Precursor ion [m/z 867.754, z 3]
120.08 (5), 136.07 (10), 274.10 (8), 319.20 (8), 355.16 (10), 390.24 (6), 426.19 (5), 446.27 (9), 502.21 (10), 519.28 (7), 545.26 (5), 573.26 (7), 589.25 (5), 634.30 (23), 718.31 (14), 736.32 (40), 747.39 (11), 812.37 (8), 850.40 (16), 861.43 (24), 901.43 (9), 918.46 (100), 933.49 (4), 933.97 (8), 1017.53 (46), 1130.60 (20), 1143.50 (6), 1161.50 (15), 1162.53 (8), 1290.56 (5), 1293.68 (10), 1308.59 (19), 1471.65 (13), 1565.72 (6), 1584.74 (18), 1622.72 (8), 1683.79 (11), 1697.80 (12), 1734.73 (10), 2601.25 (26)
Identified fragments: 120.08 imm(F) | 136.07 imm(Y) | 274.10 b3 | 319.20 y3 | 355.16 int PEQ | 390.24 y4 | 502.21 b5 | 519.28 y5 | 573.26 int PEQAF | 589.25 b6 | 634.30 y6 | 718.31 b7-18 | 736.32 b7 | 747.39 y7 | 861.43 y8 | 901.43 y9-17 | 918.46 y9 | 1017.53 y10 | 1130.60 y11 | 1143.50 b11-18 | 1161.50 b11 | 1290.56 b12-18 | 1293.68 y12 | 1308.59 b12 | 1471.65 b13 | 1584.74 b14 | 1683.79 b15 | 2601.25 precursor
Candidate peptides:
1) SGELDSFPEQAFYLVGNIDEATAK (prob. 99%)
Modified residues: none
Molecular formula: C116H173N27O41
Intensity explained: 83%
Cleavages seen: 15 of 23
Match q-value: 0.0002
Neutral mass: 2600.240 Da
Peptide ends: one end was not made by the enzyme
Residues the ladder does not order: S1-E3, L4-D5, P8-A11, T22-K24

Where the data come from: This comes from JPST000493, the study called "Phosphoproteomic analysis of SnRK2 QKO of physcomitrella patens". Conditions of this sample: organism: Physcomitrella patens. Digestion protease: trypsin. Spectra were acquired on TripleTOF 5600.